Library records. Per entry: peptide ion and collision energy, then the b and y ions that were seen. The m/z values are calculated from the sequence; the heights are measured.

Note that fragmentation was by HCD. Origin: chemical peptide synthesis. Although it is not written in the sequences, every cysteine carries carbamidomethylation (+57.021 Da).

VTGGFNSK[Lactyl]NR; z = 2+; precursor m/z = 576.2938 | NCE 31
175.119 (5%) <y1>
201.123 (13%) <b2>
258.145 (1%) <b3>
289.162 (5%) <y2>
315.166 (2%) <b4>
345.680 (2%) <y5++>
419.214 (1%) <y6++>
447.725 (1%) <y7++>
462.235 (1%) <b5>
476.236 (3%) <y8++>
489.278 (4%) <y3>
526.760 (4%) <y9++>
576.310 (100%) <y4>
663.310 (1%) <b7>
690.353 (15%) <y5>
837.421 (5%) <y6>
863.426 (1%) <b8>
894.443 (6%) <y7>
951.464 (30%) <y8>
1052.512 (8%) <y9>

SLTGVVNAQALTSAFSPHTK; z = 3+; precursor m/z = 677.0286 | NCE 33
147.113 (13%) <y1>
201.123 (60%) <b2>
248.160 (11%) <y2>
285.156 (12%) <y5++>
302.171 (14%) <b3>
358.690 (2%) <y6++>
359.193 (8%) <b4>
385.219 (17%) <y3>
394.208 (2%) <y7++>
437.725 (1%) <y8++>
458.261 (9%) <b5>
482.272 (66%) <y4>
488.248 (2%) <y9++>
557.329 (2%) <b6>
569.304 (78%) <y5>
580.309 (3%) <y11++>
644.338 (2%) <y12++>
679.857 (2%) <y13++>
716.373 (41%) <y6>
736.878 (4%) <y14++>
742.409 (4%) <b8>
786.412 (4%) <y15++>
787.410 (40%) <y7>
835.947 (2%) <y16++>
870.468 (1%) <b9>
874.442 (66%) <y8>
914.981 (4%) <y18++>
941.505 (6%) <b10>
975.489 (100%) <y9>
1088.573 (51%) <y10>
1159.611 (60%) <y11>
1287.669 (21%) <y12>
1358.706 (16%) <y13>
1472.749 (17%) <y14>
1571.818 (2%) <y15>

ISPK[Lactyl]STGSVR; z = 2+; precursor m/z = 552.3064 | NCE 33
175.119 (4%) <y1>
201.123 (7%) <b2>
274.187 (1%) <y2>
298.176 (8%) <b3>
361.219 (1%) <y3>
403.722 (3%) <y7++>
418.241 (2%) <y4>
452.248 (100%) <y8++>
495.764 (8%) <y9++>
498.292 (1%) <b4>
519.289 (5%) <y5>
606.321 (32%) <y6>
806.437 (15%) <y7>
903.489 (39%) <y8>
990.521 (3%) <y9>

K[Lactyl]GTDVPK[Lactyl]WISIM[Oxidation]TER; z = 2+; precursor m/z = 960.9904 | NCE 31
175.119 (20%) <y1>
258.145 (32%) <b2>
304.162 (5%) <y2>
359.193 (33%) <b3>
405.209 (8%) <y3>
474.219 (82%) <b4>
552.245 (11%) <y4>
573.288 (24%) <b5>
626.324 (1%) <y9++>
665.329 (3%) <y5>
670.341 (7%) <b6>
674.850 (34%) <y10++>
724.384 (6%) <y11++>
752.361 (36%) <y6>
781.898 (1%) <y12++>
809.413 (1%) <b13++>
865.445 (21%) <y7>
870.457 (2%) <b7>
1051.524 (17%) <y8>
1056.536 (8%) <b8>
1251.640 (5%) <y9>
1348.693 (100%) <y10>
1369.736 (1%) <b11>
1447.761 (10%) <y11>
1562.788 (4%) <y12>
1720.857 (1%) <y14>

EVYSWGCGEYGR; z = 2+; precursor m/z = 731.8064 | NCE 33
175.119 (43%) <y1>
229.118 (28%) <b2>
232.140 (7%) <y2>
371.153 (1%) <y6++>
392.182 (3%) <b3>
395.204 (14%) <y3>
479.214 (3%) <b4>
492.703 (3%) <y8++>
524.246 (2%) <y4>
581.268 (16%) <y5>
617.751 (1%) <y10++>
741.298 (18%) <y6>
798.320 (100%) <y7>
984.399 (45%) <y8>
1071.431 (62%) <y9>
1234.495 (37%) <y10>
1333.563 (1%) <y11>

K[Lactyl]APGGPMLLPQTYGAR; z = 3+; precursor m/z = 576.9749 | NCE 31
175.119 (40%) <y1>
233.624 (1%) <y4++>
290.658 (7%) <b6++>
303.178 (7%) <y3>
396.704 (30%) <y7++>
412.720 (3%) <b8++>
426.235 (6%) <b4>
453.246 (7%) <y8++>
466.241 (10%) <y4>
469.262 (9%) <b9++>
483.256 (16%) <b5>
567.289 (21%) <y5>
575.308 (4%) <y10++>
580.309 (8%) <b6>
632.342 (5%) <b12++>
652.345 (4%) <y12++>
680.856 (1%) <y13++>
695.347 (17%) <y6>
711.349 (36%) <b7>
713.874 (1%) <b13++>
729.382 (3%) <y14++>
742.384 (8%) <b14++>
792.400 (100%) <y7>
824.433 (25%) <b8>
905.484 (8%) <y8>
1018.568 (2%) <y9>
1303.683 (1%) <y12>
1360.704 (1%) <y13>

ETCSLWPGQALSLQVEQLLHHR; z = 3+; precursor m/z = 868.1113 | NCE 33
175.119 (18%) <y1>
231.098 (4%) <b2>
312.178 (23%) <y2>
391.128 (4%) <b3>
449.237 (28%) <y3>
478.160 (4%) <b4>
516.291 (1%) <y8++>
562.321 (13%) <y4>
580.320 (1%) <y9++>
591.244 (4%) <b5>
636.862 (1%) <y10++>
675.405 (7%) <y5>
680.378 (3%) <y11++>
736.920 (4%) <y12++>
772.439 (6%) <y13++>
777.324 (5%) <b6>
803.464 (11%) <y6>
836.468 (4%) <y14++>
864.979 (11%) <y15++>
913.505 (100%) <y16++>
932.506 (23%) <y7>
1006.545 (36%) <y17++>
1031.574 (22%) <y8>
1063.087 (2%) <y18++>
1106.603 (3%) <y19++>
1159.633 (27%) <y9>
1186.618 (1%) <y20++>
1272.717 (16%) <y10>
1359.749 (43%) <y11>
1472.833 (14%) <y12>
1543.870 (9%) <y13>
1671.929 (1%) <y14>
1728.950 (2%) <y15>
1826.003 (4%) <y16>